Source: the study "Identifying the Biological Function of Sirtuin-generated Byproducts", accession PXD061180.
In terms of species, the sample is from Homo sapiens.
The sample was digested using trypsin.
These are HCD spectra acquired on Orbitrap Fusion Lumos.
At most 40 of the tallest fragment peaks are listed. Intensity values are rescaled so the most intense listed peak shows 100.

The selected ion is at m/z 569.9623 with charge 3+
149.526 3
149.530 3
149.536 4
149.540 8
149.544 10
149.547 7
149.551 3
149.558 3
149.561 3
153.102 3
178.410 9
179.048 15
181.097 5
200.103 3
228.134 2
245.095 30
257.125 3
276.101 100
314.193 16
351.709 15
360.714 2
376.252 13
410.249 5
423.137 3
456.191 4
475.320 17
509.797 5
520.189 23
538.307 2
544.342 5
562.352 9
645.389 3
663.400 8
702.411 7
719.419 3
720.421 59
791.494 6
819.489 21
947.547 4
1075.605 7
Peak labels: 179.048 is y1, 276.101 is y2, 423.137 is y3, 520.189 is y4, 376.252 is b1, 475.320 is b2, 562.352 is b3, 663.400 is b4, 720.421 is b5, 819.489 is b6, 947.547 is b7, 1075.605 is b9, 456.191 is y4-CH4SO, 544.342 is b3-H2O, 645.389 is b4-H2O, 702.411 is b5-H2O, 791.494 is a6, 200.103 is int(QA), 228.134 is int(VQ), 245.095 is int(PM[Oxidation]), 257.125 is int(QAG)
Best match: [TMTpro]-AVSTGVQAGIPM[Oxidation]PC[Carbamidomethyl], probability 0.99
Modified residues: a TMTpro tag on the N-terminus, oxidation on M12 and carbamidomethylation on C14
Molecular formula: C66[13C]7H123N17[15N]2O23S2
Calculated monoisotopic mass: 1706.8656 Da
Error: -0.3 ppm
Share of listed intensity explained: 76%
Protein: 6-phosphogluconate dehydrogenase, decarboxylating (PGD, P52209)
Protein positions: 409-422
Measured neutral mass: 1706.865 Da
Residues the ladder does not order: A8-G9